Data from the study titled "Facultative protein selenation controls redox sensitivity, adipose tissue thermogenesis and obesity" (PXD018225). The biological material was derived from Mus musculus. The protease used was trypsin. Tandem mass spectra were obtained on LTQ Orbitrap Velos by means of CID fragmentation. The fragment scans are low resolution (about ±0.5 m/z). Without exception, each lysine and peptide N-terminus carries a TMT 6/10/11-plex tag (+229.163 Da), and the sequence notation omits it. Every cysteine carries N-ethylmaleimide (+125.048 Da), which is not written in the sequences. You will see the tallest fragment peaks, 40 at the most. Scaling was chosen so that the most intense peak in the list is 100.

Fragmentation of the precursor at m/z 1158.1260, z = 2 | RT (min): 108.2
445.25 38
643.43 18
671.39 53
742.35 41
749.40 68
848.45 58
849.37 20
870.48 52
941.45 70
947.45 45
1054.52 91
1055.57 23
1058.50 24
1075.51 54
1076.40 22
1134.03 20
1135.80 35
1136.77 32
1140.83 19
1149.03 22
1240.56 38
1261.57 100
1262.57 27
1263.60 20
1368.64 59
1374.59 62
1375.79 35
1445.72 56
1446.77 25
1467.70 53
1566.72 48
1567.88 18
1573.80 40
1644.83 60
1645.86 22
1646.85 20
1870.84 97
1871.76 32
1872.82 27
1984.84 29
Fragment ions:
749.40	y7
848.45	y8 +V
947.45	y9 +V
1075.51	y10 +Q
1261.57	y11 +W
1374.59	y12 +L
1445.72	y13 +A
1573.80	y14 +Q
1644.83	y15 +A
1870.84	y17 +PE
1984.84	y18 +N
445.25	b2 +TN
671.39	b4 +PE
742.35	b5 +A
870.48	b6 +Q
941.45	b7 +A
1054.52	b8 +L
1240.56	b9 +W
1368.64	b10 +Q
1467.70	b11 +V
1566.72	b12 +V
1058.50	y10-17
643.43	a4
1149.03	precursor-18^2
849.37	y8 M+1
1055.57	b8 M+1
1076.40	y10 M+1
1262.57	y11 M+1
1446.77	y13 M+1
1567.88	b12 M+1
1645.86	y15 M+1
1871.76	y17 M+1
Proposed sequence: TNPEAQALWQVVGSSVIMR [near certain, 99%]
Molecular formula: C99[13C]4H168N27[15N]O30S; Intensity explained: 88%; Cleavages seen: 11 of 18; Protein match: Galectin-3-binding protein (Lgals3bp, Q07797); Protein positions: 178-196; Neutral mass: 2314.237 Da